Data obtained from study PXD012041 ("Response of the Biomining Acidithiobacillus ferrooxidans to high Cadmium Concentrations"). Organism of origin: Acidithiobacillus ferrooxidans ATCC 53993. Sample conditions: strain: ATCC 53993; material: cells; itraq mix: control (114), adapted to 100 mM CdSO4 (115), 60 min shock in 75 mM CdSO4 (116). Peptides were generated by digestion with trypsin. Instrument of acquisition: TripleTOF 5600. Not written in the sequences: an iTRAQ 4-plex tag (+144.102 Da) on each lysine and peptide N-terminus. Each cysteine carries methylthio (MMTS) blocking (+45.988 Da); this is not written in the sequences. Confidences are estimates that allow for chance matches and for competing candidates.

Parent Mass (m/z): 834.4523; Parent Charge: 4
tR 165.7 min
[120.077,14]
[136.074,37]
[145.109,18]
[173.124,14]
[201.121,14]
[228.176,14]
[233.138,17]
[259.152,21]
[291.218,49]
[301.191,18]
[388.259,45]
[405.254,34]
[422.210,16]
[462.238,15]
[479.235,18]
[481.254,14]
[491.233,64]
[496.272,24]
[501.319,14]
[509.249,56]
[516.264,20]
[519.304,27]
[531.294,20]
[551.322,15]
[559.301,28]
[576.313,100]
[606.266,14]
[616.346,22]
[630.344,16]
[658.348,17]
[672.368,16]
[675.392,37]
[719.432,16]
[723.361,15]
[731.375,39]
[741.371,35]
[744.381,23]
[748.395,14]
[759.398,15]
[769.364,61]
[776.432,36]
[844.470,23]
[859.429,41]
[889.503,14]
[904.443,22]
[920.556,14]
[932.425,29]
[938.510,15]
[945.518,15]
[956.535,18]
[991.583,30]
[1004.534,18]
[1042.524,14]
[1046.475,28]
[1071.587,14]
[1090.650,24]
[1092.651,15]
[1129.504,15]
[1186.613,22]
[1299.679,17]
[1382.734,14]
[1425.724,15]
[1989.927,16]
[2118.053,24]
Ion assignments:
- y4, 576.313
- b3-H2O, 491.233
- b5, 769.364
- b3, 509.249
- y1, 291.218
- imm. Y, 136.074
- y5, 675.392
- y6, 776.432
- a5, 741.371
- y2, 405.254
- b6, 932.425
- b7, 1046.475
- y4-NH3, 559.301
- y3, 519.304
- int DDLK, 616.346
- b1, 259.152
- tag ion, 145.109
- y8, 1004.534
- b2, 422.210
- y6-NH3, 759.398
- b8-H2O, 1129.504
- int TV, 201.121
- int DLK, 501.319
- a3, 481.254
Best hit: NYSPYYNTIDDLKDQIVDLTVGNNK, 90%
Elemental formula: C140[13C]9H232N35[15N]3O48
Calculated mass: 3333.7094 Da
Mass error: +21.2 ppm
Intensity explained: 51%
Bonds covered: 13 of 24
From protein: Keratin, type I cytoskeletal 9 (KRT9, P35527)
Residues: 200-224
Observed mass: 3333.780 Da
Stretches of unproven order: P4-Y5, T8-V17, D18-L19